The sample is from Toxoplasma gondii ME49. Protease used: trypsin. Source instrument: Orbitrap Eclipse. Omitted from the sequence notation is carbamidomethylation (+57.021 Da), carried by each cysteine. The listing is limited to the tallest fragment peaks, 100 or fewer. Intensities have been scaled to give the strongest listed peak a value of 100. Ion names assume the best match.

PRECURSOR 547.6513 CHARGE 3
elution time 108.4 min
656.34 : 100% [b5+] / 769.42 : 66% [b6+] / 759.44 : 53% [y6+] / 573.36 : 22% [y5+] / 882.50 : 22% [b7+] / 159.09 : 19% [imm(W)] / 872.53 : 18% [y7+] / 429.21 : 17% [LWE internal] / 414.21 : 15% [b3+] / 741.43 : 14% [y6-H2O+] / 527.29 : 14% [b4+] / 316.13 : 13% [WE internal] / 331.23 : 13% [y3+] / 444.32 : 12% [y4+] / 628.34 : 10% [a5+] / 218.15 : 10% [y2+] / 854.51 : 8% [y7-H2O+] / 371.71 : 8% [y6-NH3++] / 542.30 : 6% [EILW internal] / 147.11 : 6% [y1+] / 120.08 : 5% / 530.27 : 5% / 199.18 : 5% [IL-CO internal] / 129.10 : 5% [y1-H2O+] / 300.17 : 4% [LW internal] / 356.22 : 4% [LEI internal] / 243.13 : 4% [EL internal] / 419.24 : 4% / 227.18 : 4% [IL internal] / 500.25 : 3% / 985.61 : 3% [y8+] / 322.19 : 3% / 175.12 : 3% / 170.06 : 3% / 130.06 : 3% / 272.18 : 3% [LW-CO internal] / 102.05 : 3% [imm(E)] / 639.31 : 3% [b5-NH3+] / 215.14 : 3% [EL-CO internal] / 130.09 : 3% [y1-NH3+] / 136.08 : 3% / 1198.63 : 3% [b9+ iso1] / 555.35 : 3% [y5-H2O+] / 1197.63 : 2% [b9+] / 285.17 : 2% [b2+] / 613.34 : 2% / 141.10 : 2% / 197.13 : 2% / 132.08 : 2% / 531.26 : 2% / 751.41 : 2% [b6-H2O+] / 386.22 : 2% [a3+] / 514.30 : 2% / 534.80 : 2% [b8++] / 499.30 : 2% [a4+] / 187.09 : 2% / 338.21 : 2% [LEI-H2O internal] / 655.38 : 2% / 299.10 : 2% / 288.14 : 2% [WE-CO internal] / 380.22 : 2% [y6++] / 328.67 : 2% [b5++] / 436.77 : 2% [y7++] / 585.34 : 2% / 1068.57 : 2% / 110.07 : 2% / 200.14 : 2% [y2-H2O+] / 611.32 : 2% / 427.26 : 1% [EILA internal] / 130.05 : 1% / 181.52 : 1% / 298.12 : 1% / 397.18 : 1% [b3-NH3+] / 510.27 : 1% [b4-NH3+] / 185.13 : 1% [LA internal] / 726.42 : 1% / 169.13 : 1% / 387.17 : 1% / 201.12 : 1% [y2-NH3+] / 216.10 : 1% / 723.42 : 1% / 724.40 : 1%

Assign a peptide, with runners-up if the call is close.
RQELEILWEILAK
Assignment confidence: 99%

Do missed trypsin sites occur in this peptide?
1 in total, after R1.

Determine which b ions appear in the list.
b2, b3, b4, b5, b6, b7, b8 and b9.

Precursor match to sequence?
That is an error of +1.4 ppm, since the calculated m/z is 547.6505.

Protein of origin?
RRP12 HEAT domain-containing protein (TGME49_202980, S8GNM8), residues 1294 to 1306.